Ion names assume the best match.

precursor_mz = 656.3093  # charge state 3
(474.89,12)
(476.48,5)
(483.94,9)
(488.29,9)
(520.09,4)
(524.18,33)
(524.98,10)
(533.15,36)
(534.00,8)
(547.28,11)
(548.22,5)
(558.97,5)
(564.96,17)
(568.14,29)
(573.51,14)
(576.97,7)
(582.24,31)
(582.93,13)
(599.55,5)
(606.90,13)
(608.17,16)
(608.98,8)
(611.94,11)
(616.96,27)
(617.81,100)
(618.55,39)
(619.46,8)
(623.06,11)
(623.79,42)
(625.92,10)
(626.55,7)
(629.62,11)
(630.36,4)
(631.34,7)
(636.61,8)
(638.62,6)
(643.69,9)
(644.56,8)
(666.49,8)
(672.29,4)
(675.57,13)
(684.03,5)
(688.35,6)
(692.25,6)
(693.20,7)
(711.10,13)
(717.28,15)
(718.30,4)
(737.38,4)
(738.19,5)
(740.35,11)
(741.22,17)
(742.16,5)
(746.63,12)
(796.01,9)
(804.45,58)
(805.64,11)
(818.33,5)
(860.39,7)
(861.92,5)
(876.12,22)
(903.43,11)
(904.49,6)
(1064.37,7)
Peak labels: 547.28 = y5; 618.55 = y6 +A; 717.28 = y7 +V; 804.45 = y8 +S; 903.43 = y9 +V; 564.96 = y11²⁺ +PQ; 740.35 = y14²⁺ +PSS(+79.97); 818.33 = y15²⁺ +R; 876.12 = y16²⁺ +D; 488.29 = b4; 672.29 = b6 +PS; 1064.37 = b9 +S(+79.97)PQ; 582.24 = b10²⁺ +V; 625.92 = b11²⁺ +S; 675.57 = b12²⁺ +V; 711.10 = b13²⁺ +A; 796.01 = b15²⁺ +AV; 860.39 = b16²⁺ +E; 599.55 = y12-H3PO4²⁺; 568.14 = b5-NH3; 741.22 = b7-H3PO4; 483.94 = b9-H3PO4²⁺; 576.97 = b11-H3PO4²⁺; 616.96 = b11-H2O²⁺; 626.55 = b12-H3PO4²⁺; 666.49 = b12-H2O²⁺; 861.92 = b17-H3PO4²⁺; 533.15 = b9²⁺ or b10-H3PO4²⁺; 623.79 = p-H3PO4³⁺; 548.22 = y5+i; 619.46 = y6+i; 718.30 = y7+i; 742.16 = b7-H3PO4+i; 805.64 = y8+i; 904.49 = y9+i
Match: SEDRPSS(+79.97)PQVSVAAVETK
Chance of being right: 0.90
Other possibilities: SEDRPS(+79.97)SPQVSVAAVETK, 0.05
These differ only in where the modification sits.
Modified residues: phosphorylation on S7
Molecular formula: C78H132N23O34P
Calculated mass: 1965.9045 Da
Error: +0.8 ppm
Bonds covered: 12 of 17
Order not shown by the fragments: S1-E2, P5-S6, P8-Q9, A14-V15, T17-K18

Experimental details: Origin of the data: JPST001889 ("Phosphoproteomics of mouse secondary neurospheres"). Sample source (organism): Mus musculus. The study asks whether chitinase-like protein 3 (CHIL3), secreted by endothelial colony-forming cells, acts as a niche factor for neural stem cells. Mouse secondary neurospheres were cultured with recombinant CHIL3 or with control medium plus FGF-2 and EGF for 3 or 7 days, and their phosphoproteomes were compared by label-free nanoLC-MS/MS. Conditions of this sample: material: secondary neurospheres (neural stem cells). Proteins were digested with trypsin. For these measurements the instrument was LTQ Orbitrap. Fragment masses are of low resolution, good to about 0.5 m/z.